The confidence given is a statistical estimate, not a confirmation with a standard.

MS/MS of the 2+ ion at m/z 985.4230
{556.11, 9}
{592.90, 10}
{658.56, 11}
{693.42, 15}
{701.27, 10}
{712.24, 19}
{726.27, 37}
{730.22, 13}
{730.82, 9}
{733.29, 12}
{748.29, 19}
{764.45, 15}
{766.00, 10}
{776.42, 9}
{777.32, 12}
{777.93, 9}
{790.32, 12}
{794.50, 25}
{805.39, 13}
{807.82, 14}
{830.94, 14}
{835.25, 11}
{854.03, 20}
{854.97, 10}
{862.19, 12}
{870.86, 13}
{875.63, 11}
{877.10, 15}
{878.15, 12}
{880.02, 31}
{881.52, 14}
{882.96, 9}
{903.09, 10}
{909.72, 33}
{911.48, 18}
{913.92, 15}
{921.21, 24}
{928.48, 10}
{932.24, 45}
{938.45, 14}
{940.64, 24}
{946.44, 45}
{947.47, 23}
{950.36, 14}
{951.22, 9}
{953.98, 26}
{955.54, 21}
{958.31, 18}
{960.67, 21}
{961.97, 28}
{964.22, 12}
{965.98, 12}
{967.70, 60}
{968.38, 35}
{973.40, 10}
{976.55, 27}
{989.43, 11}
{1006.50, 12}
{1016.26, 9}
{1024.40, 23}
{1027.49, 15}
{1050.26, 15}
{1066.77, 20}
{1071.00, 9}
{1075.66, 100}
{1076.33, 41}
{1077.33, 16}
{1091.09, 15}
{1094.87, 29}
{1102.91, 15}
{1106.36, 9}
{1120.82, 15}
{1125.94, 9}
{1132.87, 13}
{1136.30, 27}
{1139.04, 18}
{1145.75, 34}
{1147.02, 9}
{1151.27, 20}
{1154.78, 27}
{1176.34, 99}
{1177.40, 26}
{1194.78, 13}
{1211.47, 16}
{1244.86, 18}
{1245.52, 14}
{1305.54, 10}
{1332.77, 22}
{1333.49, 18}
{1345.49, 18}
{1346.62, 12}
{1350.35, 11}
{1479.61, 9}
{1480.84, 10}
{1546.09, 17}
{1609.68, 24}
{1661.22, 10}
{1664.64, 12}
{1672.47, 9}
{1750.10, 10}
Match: DFVEM(ox)GVTEGYTEADYK
Reliability: 99%
PTMs: oxidation on M5 | Bond coverage: 7 of 16 | From protein: CRISPR-associated protein (B2M23_03890, A0AAC9QSA5) | Taxon: Eubacterium limosum | Measured neutral mass: 1968.831 Da
Assignments: 726.27 (y(6)) | 776.42 (b(7)-H2O) | 794.50 (b(7)) | 946.44 (y(8)) | 947.47 (y(8) iso1) | 976.55 (precursor-H2O 2+) | 1006.50 (b(9)-H2O) | 1024.40 (b(9)) | 1075.66 (y(9)) | 1176.34 (y(10)) | 1177.40 (y(10) iso1) | 1332.77 (y(12)) | 1345.49 (b(12)) | 1346.62 (b(12) iso1) | 1479.61 (y(13))

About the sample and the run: The specimen is from Eubacterium limosum. Sample details: strain: ATCC 8486; genome: CP019962.1; material: cells; treatment: gamma-butyrobetaine as growth substrate; dose: 50 mM; medium: defined anaerobic low salt medium. The protease here was trypsin. What were the spectra measured on? Orbitrap Fusion. Fragments were measured at unit resolution, so match them within 0.5 m/z.